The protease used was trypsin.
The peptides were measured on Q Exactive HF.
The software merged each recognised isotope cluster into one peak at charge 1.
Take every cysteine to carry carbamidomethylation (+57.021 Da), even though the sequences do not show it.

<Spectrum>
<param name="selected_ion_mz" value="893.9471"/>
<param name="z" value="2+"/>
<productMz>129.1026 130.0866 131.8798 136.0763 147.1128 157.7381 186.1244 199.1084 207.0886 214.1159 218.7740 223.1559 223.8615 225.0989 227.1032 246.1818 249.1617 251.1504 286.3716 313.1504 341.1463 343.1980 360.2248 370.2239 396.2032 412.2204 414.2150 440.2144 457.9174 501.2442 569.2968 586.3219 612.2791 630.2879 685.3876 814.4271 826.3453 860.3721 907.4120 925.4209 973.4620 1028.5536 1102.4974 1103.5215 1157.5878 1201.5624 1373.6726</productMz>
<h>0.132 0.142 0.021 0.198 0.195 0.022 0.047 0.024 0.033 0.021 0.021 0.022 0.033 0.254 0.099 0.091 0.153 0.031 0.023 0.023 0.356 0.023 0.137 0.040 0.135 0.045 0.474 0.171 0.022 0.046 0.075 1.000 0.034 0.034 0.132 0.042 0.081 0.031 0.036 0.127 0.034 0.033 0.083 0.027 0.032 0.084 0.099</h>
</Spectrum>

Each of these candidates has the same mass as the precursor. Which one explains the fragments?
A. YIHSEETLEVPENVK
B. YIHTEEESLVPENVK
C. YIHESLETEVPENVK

Option A.

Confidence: confident
Identified fragments: y1-H2O 129.10; y1-NH3 130.09; immonium Y 136.08; y1 147.11; internal-PE-CO 199.11; internal-HS-H2O 207.09; internal-IH-CO 223.16; internal-HS 225.10; internal-PE 227.10; y2 246.18; a2 249.16; internal-IH 251.15; internal-PEN 341.15; y3-NH3 343.20; y3 360.22; b3-H2O 396.20; b3 414.22; internal-VPEN 440.21; b4 501.24; y5-NH3 569.30; y5 586.32; b5-H2O 612.28; b5 630.29; y6 685.39; y7 814.43; b7 860.37; b8 973.46; y9 1028.55; b9 1102.50; y10 1157.59; b10 1201.56; y12 1373.67